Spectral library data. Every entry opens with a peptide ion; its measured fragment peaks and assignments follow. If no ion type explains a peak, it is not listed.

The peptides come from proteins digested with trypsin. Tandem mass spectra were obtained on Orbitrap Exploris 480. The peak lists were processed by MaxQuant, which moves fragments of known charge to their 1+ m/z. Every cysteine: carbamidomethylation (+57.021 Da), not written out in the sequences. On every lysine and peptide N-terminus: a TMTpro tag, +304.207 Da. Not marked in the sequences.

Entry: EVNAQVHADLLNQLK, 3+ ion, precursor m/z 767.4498
110.071 (95) <immonium H>
305.214 (16) <intact tag>
434.256 (11) <b1>
437.215 (13) <internal HADL>
451.318 (60) <y1>
541.796 (28) <b7²⁺>
564.400 (11) <y2>
647.366 (18) <b3>
691.372 (12) <b10²⁺>
806.500 (33) <y4>
846.461 (100) <b5>
945.530 (83) <b6>
1268.652 (94) <b9>
Certainty: 90%

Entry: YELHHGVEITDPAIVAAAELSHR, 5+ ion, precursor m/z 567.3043
110.071 (20) <immonium H>
115.086 (4) <internal AA-CO>
136.075 (3) <immonium Y>
141.102 (8) <internal PA-CO>
143.081 (3) <internal AA>
143.117 (3) <internal VA-CO>
157.133 (4) <internal AI-CO>
169.097 (21) <internal PA>
171.112 (6) <internal VA>
175.119 (9) <y1>
185.128 (3) <internal AI>
185.164 (7) <internal IV-CO>
195.087 (3) <internal HG>
213.086 (2) <internal DP>
213.159 (4) <internal IV>
217.081 (4) <internal TD>
242.149 (2) <internal VAA>
282.182 (15) <internal PAI>
284.125 (8) <internal DPA>
294.153 (2) <internal HGV>
312.177 (3) <y2>
381.249 (4) <internal PAIV>
399.209 (15) <y3>
423.197 (5) <internal HGVE>
427.727 (3) <y8²⁺>
452.285 (4) <internal PAIVA>
468.276 (3) <b1>
512.293 (17) <y4>
523.323 (4) <internal PAIVAA>
597.319 (9) <b2>
641.335 (13) <y5>
710.403 (10) <b3>
712.371 (25) <y6>
783.408 (32) <y7>
819.466 (5) <a4>
847.460 (21) <b4>
854.445 (42) <y8>
953.514 (32) <y9>
956.526 (4) <a5>
984.520 (11) <b5>
1041.541 (30) <b6>
1066.597 (11) <y10>
1112.614 (21) <a7>
1137.635 (7) <y11>
1140.607 (31) <b7>
1234.687 (18) <y12>
1241.654 (12) <a8>
1251.643 (3) <b8-H2O>
1269.651 (100) <b8>
1354.740 (7) <a9>
1382.735 (15) <b9>
1465.772 (15) <b10-H2O>
1483.781 (2) <b10>
1580.798 (17) <b11-H2O>
1598.808 (55) <b11>
1748.889 (2) <b13-H2O>
1766.896 (11) <b13>
Certainty: 99%

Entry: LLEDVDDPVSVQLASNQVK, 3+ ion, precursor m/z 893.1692
169.133 (3) <internal PV-CO>
187.108 (7) <internal VS>
197.128 (9) <internal PV>
228.132 (4) <internal VQ>
266.149 (25) <internal PVS-H2O>
284.159 (8) <internal PVS>
305.214 (4) <intact tag>
390.302 (3) <a1>
418.297 (9) <b1>
451.319 (51) <y1>
531.381 (8) <b2>
550.387 (23) <y2>
660.423 (15) <b3>
775.450 (22) <b4>
792.486 (3) <y4>
862.494 (5) <y5-NH3>
874.517 (5) <b5>
879.517 (14) <y5>
950.553 (7) <y6>
989.547 (10) <b6>
1086.567 (3) <b7-H2O>
1104.570 (100) <b7>
1369.704 (8) <b10-H2O>
Certainty: 99%

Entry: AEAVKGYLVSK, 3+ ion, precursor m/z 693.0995
305.213 (18) <intact tag>
376.250 (11) <b1>
451.318 (35) <y1>
505.293 (6) <b2>
538.350 (37) <y2>
554.353 (8) <b5²⁺>
576.329 (14) <b3>
582.862 (6) <b6²⁺>
637.420 (14) <y3>
675.400 (14) <b4>
701.945 (9) <y7²⁺>
720.937 (21) <b8²⁺>
750.503 (9) <y4>
970.585 (14) <y6>
1327.784 (27) <b7>
1539.937 (15) <b9>
2077.271 (100) <prec>
Certainty: 99%

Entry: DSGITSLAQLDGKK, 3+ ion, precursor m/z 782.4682
305.213 (16) <intact tag>
420.240 (10) <b1>
451.320 (27) <y1>
564.296 (8) <b3>
684.427 (5) <y7²⁺>
778.427 (7) <b5>
865.453 (6) <b6>
940.642 (25) <y3>
978.542 (9) <b7>
1049.576 (7) <b8>
1055.669 (6) <y4>
1168.753 (6) <y5>
1405.746 (23) <b11>
2345.380 (100) <prec>
Certainty: 99%